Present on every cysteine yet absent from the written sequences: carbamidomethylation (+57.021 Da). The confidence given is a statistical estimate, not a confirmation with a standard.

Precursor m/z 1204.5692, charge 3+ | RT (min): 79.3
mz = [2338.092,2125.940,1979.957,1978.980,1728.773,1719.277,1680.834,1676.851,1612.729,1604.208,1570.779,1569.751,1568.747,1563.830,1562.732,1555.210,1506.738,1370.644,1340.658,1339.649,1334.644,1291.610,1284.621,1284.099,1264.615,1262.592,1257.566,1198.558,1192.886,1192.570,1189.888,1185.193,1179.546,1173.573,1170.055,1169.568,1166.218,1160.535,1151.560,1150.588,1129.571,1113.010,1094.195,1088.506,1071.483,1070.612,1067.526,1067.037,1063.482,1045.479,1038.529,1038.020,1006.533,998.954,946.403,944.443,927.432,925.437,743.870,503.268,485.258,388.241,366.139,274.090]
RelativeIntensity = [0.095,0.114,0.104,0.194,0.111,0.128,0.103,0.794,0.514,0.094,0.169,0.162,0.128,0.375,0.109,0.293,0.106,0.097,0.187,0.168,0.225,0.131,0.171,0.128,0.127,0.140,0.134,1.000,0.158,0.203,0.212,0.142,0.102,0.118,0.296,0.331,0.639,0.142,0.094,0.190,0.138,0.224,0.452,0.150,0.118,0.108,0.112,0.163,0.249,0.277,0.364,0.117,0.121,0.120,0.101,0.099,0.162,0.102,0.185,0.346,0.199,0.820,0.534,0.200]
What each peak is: 388.241 (y3); 485.258 (y4-H2O); 503.268 (y4); 743.870 (y14++); 927.432 (y9-NH3); 944.443 (y9); 946.403 (b8); 998.954 (b18++); 1045.479 (b9); 1063.482 (b19++); 1071.483 (y11-NH3); 1088.506 (y11); 1094.195 (y30+++); 1113.010 (b20++); 1160.535 (b21-H2O++); 1166.218 (y32+++); 1169.568 (b21++); 1198.558 (parent-H2O+++); 1257.566 (y12-NH3); 1262.592 (b22++); 1284.099 (y24++); 1334.644 (b24++); 1370.644 (y13-NH3); 1555.210 (b29++); 1562.732 (y29++); 1604.208 (b30-NH3++); 1612.729 (b30++); 1719.277 (b32++); 2125.940 (b19); 2338.092 (b21)
Call: DTDRFSSHVGGTLGQFYQEVLWGSPAASDDGRR
Confidence: fairly high, 90%
Runners-up: n/a
Modifications: none
Chemical formula: C156H231N47O53
Calculated mass: 3610.6825 Da
Matched intensity: 54%
Backbone bonds with an ion: 14 of 32
From protein: Inter-alpha-trypsin inhibitor heavy chain H4 (ITIH4, Q14624)
Order taken from the database: T2-D3, F5-H8, G10-Q18, G23-S24, P25-D29, G31-R32

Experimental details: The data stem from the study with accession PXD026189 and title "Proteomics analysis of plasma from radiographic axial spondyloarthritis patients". The sample originates from Homo sapiens. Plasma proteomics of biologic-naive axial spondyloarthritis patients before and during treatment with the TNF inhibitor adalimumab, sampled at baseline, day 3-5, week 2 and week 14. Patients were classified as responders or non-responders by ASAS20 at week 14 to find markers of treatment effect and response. Sample conditions: material: depleted plasma; treatment: adalimumab; clinical group: axial spondyloarthritis, non-responder. Proteolytic enzyme: trypsin. Acquisition was done on Q Exactive HF.